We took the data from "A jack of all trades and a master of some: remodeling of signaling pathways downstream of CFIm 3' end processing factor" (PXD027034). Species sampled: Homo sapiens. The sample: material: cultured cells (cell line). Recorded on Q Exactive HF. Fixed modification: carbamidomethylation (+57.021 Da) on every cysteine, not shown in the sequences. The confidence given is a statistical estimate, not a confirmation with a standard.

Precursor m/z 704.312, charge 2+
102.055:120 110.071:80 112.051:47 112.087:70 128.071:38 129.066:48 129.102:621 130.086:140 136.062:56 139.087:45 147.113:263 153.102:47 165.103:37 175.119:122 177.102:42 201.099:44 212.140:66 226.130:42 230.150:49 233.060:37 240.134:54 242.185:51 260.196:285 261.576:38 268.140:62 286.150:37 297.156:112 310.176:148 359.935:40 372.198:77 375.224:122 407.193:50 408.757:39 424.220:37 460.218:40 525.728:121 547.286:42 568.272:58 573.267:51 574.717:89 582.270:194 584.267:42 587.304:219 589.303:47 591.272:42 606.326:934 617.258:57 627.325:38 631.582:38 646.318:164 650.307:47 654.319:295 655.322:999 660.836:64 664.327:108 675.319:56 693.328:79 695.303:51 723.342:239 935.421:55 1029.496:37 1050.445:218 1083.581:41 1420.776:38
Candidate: KT[Phospho]KLDADT[Phospho]DLK
Probability correct: 98%
Modified residues: phosphorylation on T2 and phosphorylation on T8
Chemical formula: C53H96N14O26P2
Calculated mass: 1406.6095 Da
Bond coverage: 3 of 10
Order not fixed by the main ion series: K1-T8
Annotated peaks: 147.113: y(1), 260.196: y(2), 375.224: y(3), 574.717: b(9)++, 129.102: y(1)-H2O, 130.086: y(1)-NH3, 242.185: y(2)-H2O, 573.267: y(5)-H3PO4, 591.272: y(10)-H3PO4++, 212.140: b(2)-H3PO4, 935.421: b(8)-H3PO4, 1050.445: b(9)-H3PO4, 525.728: b(9)-H3PO4++, 582.270: b(10)-H3PO4++, 655.322: prec-H3PO4++, 695.303: prec-H2O++